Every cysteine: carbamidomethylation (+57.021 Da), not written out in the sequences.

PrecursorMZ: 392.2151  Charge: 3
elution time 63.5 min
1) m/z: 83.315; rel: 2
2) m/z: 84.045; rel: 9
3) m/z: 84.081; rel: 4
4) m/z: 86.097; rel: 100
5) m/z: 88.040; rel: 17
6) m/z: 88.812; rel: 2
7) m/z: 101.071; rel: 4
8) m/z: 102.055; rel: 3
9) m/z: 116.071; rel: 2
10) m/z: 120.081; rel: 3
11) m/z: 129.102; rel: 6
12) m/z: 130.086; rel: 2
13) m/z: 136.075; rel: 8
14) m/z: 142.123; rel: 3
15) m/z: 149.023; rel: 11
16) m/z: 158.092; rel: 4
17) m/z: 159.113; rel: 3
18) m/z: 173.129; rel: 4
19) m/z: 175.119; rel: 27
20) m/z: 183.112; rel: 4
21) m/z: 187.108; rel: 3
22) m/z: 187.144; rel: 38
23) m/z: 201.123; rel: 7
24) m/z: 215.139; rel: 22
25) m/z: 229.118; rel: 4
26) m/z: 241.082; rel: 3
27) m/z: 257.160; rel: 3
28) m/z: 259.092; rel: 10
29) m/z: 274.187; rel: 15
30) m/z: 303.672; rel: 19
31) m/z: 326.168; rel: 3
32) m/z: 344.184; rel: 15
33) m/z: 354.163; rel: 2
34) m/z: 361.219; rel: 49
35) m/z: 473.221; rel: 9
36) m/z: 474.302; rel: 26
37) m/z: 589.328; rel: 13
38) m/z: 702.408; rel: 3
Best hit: TIEELDLSVR - 99%
Elemental formula: C50H87N13O19; Theoretical neutral mass: 1173.6241 Da; Cleavages seen: 8 of 9; From protein: DNA-directed RNA polymerase subunit alpha (rpoA, Q8DS36); Position in protein: 250-259; Protein's organism: Streptococcus mutans; Residues whose order the peaks leave open: T1-I2
Assigned peaks:
* 84.05 = immonium E-H2O
* 86.10 = immonium L/I
* 88.04 = immonium D
* 102.06 = immonium E
* 158.09 = y_1-NH3
* 159.11 = internal SV-CO
* 173.13 = internal LS-CO
* 175.12 = y_1
* 183.11 = internal LS-H2O
* 187.11 = internal SV
* 187.14 = a_2
* 201.12 = internal LS
* 215.14 = b_2
* 229.12 = internal LD
* 241.08 = internal EE-H2O
* 257.16 = y_2-NH3
* 259.09 = internal EE
* 274.19 = y_2
* 326.17 = b_3-H2O
* 344.18 = b_3
* 361.22 = y_3
* 473.22 = b_4
* 474.30 = y_4
* 589.33 = y_5
* 702.41 = y_6

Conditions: The biological material was derived from Streptococcus mutans serotype C. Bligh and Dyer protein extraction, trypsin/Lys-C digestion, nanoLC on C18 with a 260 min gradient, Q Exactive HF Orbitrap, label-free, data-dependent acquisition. Sample details: material: cytoplasmic membrane; medium: Terleckyj defined medium; genotype: wild type. Proteolysis: trypsin. For these measurements the instrument was Q Exactive HF.